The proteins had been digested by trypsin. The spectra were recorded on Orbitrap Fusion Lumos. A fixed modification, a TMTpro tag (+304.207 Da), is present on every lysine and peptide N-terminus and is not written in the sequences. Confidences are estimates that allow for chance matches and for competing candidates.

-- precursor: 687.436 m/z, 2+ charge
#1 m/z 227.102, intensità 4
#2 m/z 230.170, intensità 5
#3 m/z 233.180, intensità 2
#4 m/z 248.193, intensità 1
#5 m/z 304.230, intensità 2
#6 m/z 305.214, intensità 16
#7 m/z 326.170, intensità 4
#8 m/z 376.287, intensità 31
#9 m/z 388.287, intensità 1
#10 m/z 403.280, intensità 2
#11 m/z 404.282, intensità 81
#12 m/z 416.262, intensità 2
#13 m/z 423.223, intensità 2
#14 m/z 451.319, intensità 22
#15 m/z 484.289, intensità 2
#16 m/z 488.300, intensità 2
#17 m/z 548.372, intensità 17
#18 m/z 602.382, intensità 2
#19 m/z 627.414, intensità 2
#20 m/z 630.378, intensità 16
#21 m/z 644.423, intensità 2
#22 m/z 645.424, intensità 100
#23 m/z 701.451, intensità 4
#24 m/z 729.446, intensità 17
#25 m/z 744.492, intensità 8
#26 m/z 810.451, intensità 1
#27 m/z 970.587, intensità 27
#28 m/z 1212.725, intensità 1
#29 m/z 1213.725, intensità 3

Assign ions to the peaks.
451.319: y1
548.372: y2
645.424: y3
744.492: y4
970.587: y6
404.282: b1
630.378: b3
729.446: b4
627.414: y3-H2O
376.287: a1
602.382: a3
701.451: a4
227.102: int(PE)
326.170: int(PEV)
423.223: int(PEVP)
305.214: cleaved tag

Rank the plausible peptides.
VPEVPPK (confidence 0.99)

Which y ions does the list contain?
y1, y2, y3, y4 and y6.